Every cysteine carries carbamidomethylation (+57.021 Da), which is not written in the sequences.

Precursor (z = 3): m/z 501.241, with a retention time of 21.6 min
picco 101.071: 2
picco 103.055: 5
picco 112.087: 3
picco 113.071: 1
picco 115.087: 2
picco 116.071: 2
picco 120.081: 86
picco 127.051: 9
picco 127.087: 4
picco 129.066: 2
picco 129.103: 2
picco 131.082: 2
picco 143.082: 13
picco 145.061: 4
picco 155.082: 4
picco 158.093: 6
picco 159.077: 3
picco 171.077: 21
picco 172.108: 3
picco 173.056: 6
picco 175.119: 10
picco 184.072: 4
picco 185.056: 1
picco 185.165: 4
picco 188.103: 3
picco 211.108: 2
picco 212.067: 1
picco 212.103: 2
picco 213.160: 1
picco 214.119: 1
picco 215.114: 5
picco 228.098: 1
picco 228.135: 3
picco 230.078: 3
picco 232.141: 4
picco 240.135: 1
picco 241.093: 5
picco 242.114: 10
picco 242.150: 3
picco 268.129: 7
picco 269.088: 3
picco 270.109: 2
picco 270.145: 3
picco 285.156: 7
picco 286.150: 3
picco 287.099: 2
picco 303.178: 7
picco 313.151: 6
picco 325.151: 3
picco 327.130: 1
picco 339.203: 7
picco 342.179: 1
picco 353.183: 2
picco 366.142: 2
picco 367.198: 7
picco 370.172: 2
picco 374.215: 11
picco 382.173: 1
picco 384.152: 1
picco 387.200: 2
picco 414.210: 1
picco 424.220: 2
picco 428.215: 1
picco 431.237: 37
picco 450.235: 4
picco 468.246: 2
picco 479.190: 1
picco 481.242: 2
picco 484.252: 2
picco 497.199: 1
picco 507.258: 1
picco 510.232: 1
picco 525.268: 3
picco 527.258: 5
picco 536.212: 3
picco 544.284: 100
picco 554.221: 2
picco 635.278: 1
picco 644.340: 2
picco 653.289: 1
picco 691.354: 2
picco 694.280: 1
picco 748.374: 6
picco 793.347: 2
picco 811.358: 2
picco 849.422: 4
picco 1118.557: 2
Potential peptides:
1. GDGGPP(+15.99)GVTGFP(+15.99)GAAGR (probable, 90%)
Modifications: oxidation on P6 and oxidation on P12 | Monoisotopic mass: 1500.6957 Da | Cleavages seen: 15 of 16 | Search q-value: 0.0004 | Stretches of unproven order: G1-D2
Fragment matches:
  544.28 y6
  120.08 immonium F
  431.24 y5
  171.08 internal-P(+15.99)G
  143.08 internal-AA
  374.22 y4
  175.12 y1
  242.11 internal-P(+15.99)GA
  303.18 y3
  268.13 internal-GPP(+15.99)
  367.20 internal-PP(+15.99)GV
  173.06 b2
  313.15 internal-P(+15.99)GAA
  158.09 y1-NH3
  748.37 y8
  527.26 y6-NH3
  215.11 y2-NH3
  849.42 y9
  145.06 a2
  232.14 y2
  155.08 internal-GP
  127.09 internal-GP-CO
  230.08 b3
  269.09 b4-H2O
  286.15 y3-NH3
  525.27 internal-PP(+15.99)GVTG
  325.15 internal-GGPP(+15.99)
  270.15 internal-P(+15.99)GV
  159.08 internal-TG
  112.09 immonium R-NH3
  536.21 b7-H2O
  211.11 internal-PP(+15.99)
  554.22 b7
  131.08 internal-TG-CO
  366.14 b5-H2O
  101.07 internal-GA-CO
  115.09 internal-AA-CO
  691.35 y7
  1118.56 y12
  287.10 b4
  811.36 b10
  212.10 internal-GGP
  793.35 b10-H2O
  468.25 internal-PP(+15.99)GVT
  129.07 internal-GA
  370.17 internal-P(+15.99)GAAG
  635.28 b8-H2O
  653.29 b8
  428.22 internal-P(+15.99)GVTG
  479.19 b6-H2O
  414.21 y5-NH3
  384.15 b5
  327.13 internal-DGGP
  497.20 b6
  212.07 b3-H2O

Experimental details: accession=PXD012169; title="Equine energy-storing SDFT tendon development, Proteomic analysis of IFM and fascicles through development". Species: Equus caballus. The proteins underwent trypsin digestion. Measurements were performed with Q Exactive as the instrument.